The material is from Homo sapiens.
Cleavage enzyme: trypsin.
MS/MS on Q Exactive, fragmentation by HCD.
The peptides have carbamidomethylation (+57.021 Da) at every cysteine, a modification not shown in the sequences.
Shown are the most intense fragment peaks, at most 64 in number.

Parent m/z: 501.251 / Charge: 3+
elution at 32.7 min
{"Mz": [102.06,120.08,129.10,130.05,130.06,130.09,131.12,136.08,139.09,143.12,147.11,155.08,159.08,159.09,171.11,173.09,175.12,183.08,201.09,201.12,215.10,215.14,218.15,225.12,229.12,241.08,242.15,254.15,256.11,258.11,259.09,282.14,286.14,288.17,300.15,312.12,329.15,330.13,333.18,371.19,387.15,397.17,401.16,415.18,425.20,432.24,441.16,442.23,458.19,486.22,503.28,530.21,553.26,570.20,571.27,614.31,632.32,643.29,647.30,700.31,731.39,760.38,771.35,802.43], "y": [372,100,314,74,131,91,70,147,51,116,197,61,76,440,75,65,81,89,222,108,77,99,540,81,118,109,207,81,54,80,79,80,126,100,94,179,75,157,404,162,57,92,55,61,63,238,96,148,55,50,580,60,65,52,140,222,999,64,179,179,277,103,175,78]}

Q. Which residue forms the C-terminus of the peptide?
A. Lysine (K).

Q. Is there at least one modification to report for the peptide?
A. Yes, the following: deamidation on N12.

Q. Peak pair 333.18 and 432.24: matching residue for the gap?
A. They sit 99.06 apart, and that matches valine (V) (residue mass 99.07).

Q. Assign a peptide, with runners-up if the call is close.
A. LQEAEEAVEAVN(deam)AK
Match confidence: 0.99

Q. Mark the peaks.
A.
  632.32 y6
  503.28 y5
  218.15 y2
  333.18 y3
  102.06 imm E
  129.10 y1-18
  731.39 y7
  432.24 y4
  201.09 int EA
  614.31 y6-18
  242.15 b2
  147.11 y1
  700.31 b6
  312.12 int EAE-18
  771.35 b7
  371.19 b3
  330.13 int EAE
  442.23 b4
  571.27 b5
  286.14 int AVN(deam)
  229.12 int VE
  143.12 int AV-28
  241.08 int EE-18
  201.12 y2-17
  300.15 int EAV
  130.09 y1-17
  183.08 int EA-18
  225.12 b2-17
  258.11 int QE
  282.14 int EAV-18
  259.09 int EE
  802.43 y8
  215.10 int VN(deam)
  329.15 int QEA
  171.11 int AV
  173.09 int EA-28
  553.26 b5-18
  425.20 b4-17
  415.18 int EAVN(deam)
  458.19 int QEAE
  401.16 int AEEA

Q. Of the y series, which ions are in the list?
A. y1, y2, y3, y4, y5, y6, y7 and y8.

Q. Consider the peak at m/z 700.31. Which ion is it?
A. m/z 700.31: b6, the first 6 residues (LQEAEE), charge 1+.

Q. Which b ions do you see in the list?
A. b2, b3, b4, b5, b6 and b7.

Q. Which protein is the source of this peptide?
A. Myosin-7 (MYH7, P12883), residues 1397 to 1410.